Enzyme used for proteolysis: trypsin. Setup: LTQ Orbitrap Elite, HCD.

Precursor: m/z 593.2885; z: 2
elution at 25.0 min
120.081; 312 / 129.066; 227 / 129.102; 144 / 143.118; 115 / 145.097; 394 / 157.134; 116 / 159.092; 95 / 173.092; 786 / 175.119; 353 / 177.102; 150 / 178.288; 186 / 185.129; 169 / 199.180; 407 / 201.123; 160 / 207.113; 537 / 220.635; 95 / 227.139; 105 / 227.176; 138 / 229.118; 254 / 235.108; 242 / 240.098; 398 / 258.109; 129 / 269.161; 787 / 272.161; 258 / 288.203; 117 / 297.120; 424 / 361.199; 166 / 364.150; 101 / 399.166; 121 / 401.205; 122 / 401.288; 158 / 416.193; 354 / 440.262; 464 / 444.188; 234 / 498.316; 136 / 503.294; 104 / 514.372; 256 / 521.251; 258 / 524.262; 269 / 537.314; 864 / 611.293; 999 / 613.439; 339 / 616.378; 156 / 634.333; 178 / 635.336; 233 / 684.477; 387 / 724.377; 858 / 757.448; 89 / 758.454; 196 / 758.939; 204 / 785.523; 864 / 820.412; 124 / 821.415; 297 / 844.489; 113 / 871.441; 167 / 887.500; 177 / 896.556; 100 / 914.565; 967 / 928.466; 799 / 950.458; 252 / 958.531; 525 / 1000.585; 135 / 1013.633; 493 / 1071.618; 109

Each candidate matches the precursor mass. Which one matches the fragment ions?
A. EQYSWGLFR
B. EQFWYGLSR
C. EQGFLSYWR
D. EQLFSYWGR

The answer is C. In terms of matched b and y ions, the counts are 3 for A, 3 for B, 8 for C and 3 for D.

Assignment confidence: secure
Assignments: 175.119 y1 +R, 361.199 y2 +W, 524.262 y3 +Y, 611.293 y4 +S, 724.377 y5 +L, 871.441 y6 +F, 928.466 y7 +G, 258.109 b2 +EQ, 240.098 b2-H2O, 297.120 b3-H2O, 444.188 b4-H2O, 120.081 imm. F, 159.092 imm. W
Probably co-isolated: TAVETAVLLLR (2+), giving 173.092 b2, 272.161 b3, 288.203 y2, 401.205 b4, 401.288 y3, 514.372 y4, 613.439 y5, 684.477 y6, 785.523 y7, 914.565 y8, 1013.633 y9